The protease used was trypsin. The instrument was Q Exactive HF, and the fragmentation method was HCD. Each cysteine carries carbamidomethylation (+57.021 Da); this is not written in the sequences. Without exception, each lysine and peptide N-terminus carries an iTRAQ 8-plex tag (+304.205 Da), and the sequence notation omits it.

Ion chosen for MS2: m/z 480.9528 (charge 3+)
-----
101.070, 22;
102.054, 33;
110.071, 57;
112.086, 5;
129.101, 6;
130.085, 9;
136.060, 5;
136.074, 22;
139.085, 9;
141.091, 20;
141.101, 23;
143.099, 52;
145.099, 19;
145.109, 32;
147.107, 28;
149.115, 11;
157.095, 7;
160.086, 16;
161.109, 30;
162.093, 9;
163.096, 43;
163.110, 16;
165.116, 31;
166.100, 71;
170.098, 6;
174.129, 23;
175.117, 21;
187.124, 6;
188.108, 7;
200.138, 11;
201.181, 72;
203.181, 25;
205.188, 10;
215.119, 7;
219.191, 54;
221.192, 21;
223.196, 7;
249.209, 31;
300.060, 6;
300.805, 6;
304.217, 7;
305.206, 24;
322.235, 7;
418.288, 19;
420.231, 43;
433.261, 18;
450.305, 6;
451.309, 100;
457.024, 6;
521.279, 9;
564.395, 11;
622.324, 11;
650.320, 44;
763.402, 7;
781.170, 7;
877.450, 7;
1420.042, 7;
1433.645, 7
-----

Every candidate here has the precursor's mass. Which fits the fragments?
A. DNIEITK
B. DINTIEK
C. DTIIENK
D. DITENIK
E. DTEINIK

Best fit: E

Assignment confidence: very strong
Identified fragments: 102.054 is Imm-E, 305.206 is whole tag, 420.231 is b1, 451.309 is y1, 521.279 is b2, 564.395 is y2, 622.324 is a3, 650.320 is b3, 763.402 is b4, 877.450 is b5